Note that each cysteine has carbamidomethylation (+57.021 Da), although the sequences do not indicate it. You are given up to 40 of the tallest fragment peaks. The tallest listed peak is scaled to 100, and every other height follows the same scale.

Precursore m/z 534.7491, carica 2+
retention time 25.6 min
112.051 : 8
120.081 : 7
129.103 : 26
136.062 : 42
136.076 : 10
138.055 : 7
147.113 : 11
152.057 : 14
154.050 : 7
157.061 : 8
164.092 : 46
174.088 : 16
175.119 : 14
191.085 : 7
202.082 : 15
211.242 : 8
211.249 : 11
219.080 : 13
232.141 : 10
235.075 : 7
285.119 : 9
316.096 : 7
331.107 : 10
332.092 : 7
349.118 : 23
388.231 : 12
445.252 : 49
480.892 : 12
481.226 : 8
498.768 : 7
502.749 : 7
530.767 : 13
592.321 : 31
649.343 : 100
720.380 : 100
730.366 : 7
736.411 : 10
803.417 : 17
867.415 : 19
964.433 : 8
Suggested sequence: NSM(ox)AGFGGVGR (confidence 0.99)
Mods: oxidation on M3; Monoisotopic mass: 1067.4818 Da; Precursor error: +1.7 ppm; Intensity explained: 64%; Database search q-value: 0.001; Protein match: Myelin expression factor 2 (Myef2, Q8C854); Protein positions: 381-391; Protein's organism: Mus musculus; Order not shown by the fragments: N1-S2, G8-V9
Peak labels:
120.081 → F immonium
174.088 → a2+
175.119 → y1+
191.085 → internal-M(ox)A-CO
202.082 → b2+
219.080 → internal-M(ox)A
232.141 → y2+
235.075 → internal-SM(ox)
285.119 → b3-CH4SO+
331.107 → b3-H2O+
332.092 → b3-NH3+
349.118 → b3+
388.231 → y4+
445.252 → y5+
502.749 → parent-CH4SO++
592.321 → y6+
649.343 → y7+
720.380 → y8+
803.417 → y9-CH4SO+
867.415 → y9+

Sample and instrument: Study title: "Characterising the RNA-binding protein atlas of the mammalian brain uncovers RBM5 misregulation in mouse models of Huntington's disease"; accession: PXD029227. This one is from Mus musculus. The study develops brain-pCLAP, a UV cross-linking and oligo(dT) pull-down workflow that identifies RNA-binding proteins and their RNA-binding regions in mouse brain. In these runs, one hemisphere of each wild-type mouse brain was UV cross-linked and the other was left un-cross-linked as background control. Four mice were used. Sample details: material: brain hemisphere dissociated cells; genotype: wild type (R6/2 littermate); treatment: UV cross-linked (254 nm); extract: oligo(dT) pull-down of RNA-bound peptides; method: Q Exactive HF, C18 nanoLC, DDA. enzyme=trypsin. MS/MS fragmentation: HCD.